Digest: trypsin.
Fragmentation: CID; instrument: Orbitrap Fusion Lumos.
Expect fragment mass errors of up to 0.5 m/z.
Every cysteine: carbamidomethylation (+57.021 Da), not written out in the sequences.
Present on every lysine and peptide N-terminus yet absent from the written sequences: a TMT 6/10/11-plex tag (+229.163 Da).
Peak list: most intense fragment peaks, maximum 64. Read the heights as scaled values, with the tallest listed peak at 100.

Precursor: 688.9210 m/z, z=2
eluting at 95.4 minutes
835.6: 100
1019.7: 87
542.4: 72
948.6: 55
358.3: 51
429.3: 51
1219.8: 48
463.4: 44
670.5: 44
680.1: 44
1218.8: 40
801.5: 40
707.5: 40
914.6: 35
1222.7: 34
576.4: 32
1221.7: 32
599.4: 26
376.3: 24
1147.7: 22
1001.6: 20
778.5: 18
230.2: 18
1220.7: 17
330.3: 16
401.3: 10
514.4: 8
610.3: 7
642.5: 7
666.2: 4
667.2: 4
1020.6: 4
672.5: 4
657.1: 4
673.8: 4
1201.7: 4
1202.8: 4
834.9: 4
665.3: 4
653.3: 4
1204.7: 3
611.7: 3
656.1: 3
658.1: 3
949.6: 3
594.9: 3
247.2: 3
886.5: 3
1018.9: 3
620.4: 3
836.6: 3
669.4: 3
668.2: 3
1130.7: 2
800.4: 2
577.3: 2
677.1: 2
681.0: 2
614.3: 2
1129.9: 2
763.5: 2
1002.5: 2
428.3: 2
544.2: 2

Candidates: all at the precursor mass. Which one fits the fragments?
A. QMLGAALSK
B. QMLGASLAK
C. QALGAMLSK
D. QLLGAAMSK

The answer is QALGAMLSK, option C.

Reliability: near certain
Ions assigned:
a1: 330.3
b1: 358.3
y1: 376.3
a2: 401.3
b2: 429.3
y2: 463.4
a3: 514.4
b3: 542.4
y3: 576.4
y3 iso1: 577.3
b4: 599.4
a5: 642.5
b5: 670.5
p-H2O^2: 680.1
y4: 707.5
y5: 778.5
b6: 801.5
y6: 835.6
y6 iso1: 836.6
a7: 886.5
b7: 914.6
y7: 948.6
y7 iso1: 949.6
b8: 1001.6
b8 iso1: 1002.5
y8: 1019.7
y8 iso1: 1020.6